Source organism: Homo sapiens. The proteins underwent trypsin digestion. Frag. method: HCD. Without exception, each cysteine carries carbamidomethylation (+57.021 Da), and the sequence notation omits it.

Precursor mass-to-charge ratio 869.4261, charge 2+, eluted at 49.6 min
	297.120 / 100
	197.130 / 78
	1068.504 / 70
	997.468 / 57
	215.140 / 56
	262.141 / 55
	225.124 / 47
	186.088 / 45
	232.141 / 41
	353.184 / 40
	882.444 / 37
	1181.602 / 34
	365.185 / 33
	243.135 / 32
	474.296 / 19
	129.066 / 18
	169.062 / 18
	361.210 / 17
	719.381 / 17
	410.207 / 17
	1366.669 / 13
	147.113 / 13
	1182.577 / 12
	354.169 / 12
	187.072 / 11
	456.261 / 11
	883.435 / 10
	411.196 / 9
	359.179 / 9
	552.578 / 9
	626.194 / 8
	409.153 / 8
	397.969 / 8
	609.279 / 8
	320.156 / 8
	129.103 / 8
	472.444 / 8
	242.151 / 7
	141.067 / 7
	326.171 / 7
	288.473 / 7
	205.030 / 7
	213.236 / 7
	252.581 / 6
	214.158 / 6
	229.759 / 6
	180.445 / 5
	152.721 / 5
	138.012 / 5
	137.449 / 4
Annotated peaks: 147.113 (y1), 262.141 (y2), 361.210 (y3), 474.296 (y4), 719.381 (y6), 882.444 (y7), 997.468 (y8), 1068.504 (y9), 1181.602 (y10), 1366.669 (y12), 243.135 (b2), 129.103 (y1-H2O), 225.124 (b2-H2O), 354.169 (b3-H2O), 411.196 (b4-H2O), 215.140 (a2), 186.088 (int GQ), 187.072 (int Q(deam)G), 214.158 (int QL-CO), 242.151 (int QL), 359.179 (int NML), 409.153 (int YNM)
Call: ELQ(deam)GQLADYNMLVDK
Probability correct: 35%
Other possibilities: ELQGQLADYNMLVDK with an M+1 precursor (prob. 30%); ELQGQ(deam)LADYNMLVDK (prob. 30%)
Source protein: Intraflagellar transport protein 74 homolog (IFT74, Q96LB3) | Species: Homo sapiens | Measured neutral mass: 1736.838 Da